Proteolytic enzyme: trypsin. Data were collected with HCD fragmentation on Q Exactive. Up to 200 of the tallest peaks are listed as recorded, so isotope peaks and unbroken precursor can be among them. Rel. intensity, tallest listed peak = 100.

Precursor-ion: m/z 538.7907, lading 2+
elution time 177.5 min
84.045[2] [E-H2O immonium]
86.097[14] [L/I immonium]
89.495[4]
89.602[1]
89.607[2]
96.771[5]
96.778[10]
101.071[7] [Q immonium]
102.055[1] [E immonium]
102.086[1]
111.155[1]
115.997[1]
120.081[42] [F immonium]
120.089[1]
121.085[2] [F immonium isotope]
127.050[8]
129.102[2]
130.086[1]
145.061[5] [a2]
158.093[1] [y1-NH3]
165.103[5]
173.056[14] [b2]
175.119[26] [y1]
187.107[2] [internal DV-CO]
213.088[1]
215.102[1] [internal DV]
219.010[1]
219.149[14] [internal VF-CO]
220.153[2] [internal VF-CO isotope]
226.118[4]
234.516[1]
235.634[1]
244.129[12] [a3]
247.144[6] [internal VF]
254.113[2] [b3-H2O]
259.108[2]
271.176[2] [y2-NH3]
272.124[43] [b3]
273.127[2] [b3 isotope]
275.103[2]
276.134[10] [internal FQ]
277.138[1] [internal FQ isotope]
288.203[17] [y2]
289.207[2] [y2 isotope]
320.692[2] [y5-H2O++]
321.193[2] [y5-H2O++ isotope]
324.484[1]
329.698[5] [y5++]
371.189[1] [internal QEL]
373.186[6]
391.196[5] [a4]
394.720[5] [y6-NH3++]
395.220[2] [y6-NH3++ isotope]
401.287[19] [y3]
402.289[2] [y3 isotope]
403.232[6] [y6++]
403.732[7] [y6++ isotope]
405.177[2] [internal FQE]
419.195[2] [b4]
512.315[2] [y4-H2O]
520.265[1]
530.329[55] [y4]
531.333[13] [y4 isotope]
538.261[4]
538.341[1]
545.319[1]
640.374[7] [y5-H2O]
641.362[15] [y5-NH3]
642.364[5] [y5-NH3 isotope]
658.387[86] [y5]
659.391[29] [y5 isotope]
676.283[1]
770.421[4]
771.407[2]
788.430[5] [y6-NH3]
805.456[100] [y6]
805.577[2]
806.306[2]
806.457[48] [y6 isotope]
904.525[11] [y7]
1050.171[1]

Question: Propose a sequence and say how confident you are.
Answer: GDVFQELLR, 99%

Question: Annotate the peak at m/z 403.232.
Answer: m/z 403.232 is labelled y6++, which refers to the last 6 residues (FQELLR), charge 2+.

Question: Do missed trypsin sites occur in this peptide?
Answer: No.

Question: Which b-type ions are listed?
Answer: b2, b3 and b4.